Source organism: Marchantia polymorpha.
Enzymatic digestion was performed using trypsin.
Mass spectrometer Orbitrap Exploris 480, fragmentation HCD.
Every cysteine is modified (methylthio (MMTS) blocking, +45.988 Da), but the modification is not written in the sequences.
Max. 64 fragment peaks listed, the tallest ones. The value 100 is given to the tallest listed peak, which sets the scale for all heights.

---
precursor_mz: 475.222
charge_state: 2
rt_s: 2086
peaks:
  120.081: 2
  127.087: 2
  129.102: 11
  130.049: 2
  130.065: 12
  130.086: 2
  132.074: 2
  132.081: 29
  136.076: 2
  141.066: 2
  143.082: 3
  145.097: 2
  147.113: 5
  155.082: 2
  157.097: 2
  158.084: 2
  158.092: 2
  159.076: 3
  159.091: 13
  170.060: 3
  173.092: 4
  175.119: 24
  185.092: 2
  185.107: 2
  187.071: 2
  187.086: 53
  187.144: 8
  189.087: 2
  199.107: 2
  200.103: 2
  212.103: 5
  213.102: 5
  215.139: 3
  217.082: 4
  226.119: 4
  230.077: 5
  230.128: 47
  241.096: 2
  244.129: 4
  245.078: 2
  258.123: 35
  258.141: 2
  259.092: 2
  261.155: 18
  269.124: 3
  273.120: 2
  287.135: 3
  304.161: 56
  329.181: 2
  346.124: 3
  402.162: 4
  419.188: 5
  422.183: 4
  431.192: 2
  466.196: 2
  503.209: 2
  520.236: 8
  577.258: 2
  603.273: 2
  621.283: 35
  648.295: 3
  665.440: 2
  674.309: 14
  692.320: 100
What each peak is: 175.119: y1 +R, 304.161: y2 +E, 419.188: y3 +D, 520.236: y4 +T, 621.283: y5 +T, 692.320: y6 +A, 258.123: b2 +AW, 158.092: y1-NH3, 287.135: y2-NH3, 402.162: y3-NH3, 503.209: y4-NH3, 603.273: y5-H2O, 674.309: y6-H2O, 431.192: y7-NH3²⁺, 230.128: a2, 145.097: internal AT-CO, 155.082: internal AT-H2O, 173.092: internal AT, 189.087: internal TD-CO, 217.082: internal TD, 245.078: internal DE, 346.124: internal TDE, 159.091: immonium W
Suggested sequence: AWATTDER (near certain, 99%)
Modified residues: none
Monoisotopic mass: 948.4301 Da
Matched intensity: 63%
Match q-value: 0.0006
Stretches of unproven order: A1-W2